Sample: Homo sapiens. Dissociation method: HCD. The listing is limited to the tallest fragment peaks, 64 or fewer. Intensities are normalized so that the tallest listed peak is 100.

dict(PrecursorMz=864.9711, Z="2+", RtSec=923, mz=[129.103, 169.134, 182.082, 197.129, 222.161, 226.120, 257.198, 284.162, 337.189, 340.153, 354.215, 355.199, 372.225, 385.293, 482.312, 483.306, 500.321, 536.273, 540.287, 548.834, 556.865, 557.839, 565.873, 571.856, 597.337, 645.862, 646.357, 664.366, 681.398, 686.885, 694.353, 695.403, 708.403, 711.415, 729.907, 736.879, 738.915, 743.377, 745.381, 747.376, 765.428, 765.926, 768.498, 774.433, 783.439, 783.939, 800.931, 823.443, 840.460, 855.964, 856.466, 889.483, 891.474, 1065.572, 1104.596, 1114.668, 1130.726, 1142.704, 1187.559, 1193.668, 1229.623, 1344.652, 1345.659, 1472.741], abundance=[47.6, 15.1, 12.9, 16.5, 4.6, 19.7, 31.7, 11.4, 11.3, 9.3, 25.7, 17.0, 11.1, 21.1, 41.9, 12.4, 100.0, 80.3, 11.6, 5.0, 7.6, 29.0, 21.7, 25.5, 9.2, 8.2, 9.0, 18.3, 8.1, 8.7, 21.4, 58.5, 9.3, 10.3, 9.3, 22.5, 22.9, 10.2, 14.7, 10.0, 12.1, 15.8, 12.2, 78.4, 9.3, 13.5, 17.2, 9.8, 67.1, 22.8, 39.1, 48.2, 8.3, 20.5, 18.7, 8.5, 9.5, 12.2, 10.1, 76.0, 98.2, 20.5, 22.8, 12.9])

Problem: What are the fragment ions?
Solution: 182.082: y(1); 340.153: y(3); 536.273: y(5); 664.366: y(6); 889.483: y(8); 1229.623: y(11); 1344.652: y(12); 1472.741: y(13); 736.879: y(13)^2+; 800.931: y(14)^2+; 257.198: b(2); 385.293: b(3); 500.321: b(4); 711.415: b(6); 840.460: b(7); 1065.572: b(9); 1193.668: b(10); 597.337: b(10)^2+; 645.862: b(11)^2+; 695.403: b(12)^2+; 738.915: b(13)^2+; 774.433: b(14)^2+; 646.357: y(6)-18; 482.312: b(4)-18; 823.443: b(7)-17; 686.885: b(12)-17^2+; 729.907: b(13)-18^2+; 765.428: b(14)-18^2+; 765.926: b(14)-17^2+; 855.964: parent-18^2+; 856.466: parent-17^2+; 169.134: int. PV-28; 197.129: int. PV; 226.120: int. PQ; 284.162: int. PVS; 354.215: int. PQK; 355.199: int. PVSA; 372.225: int. KKD; 694.353: int. PNEPQK; 1345.659: y(12) iso1

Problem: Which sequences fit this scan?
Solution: KKKDPNEPQKPVSAY
Conf.: 99%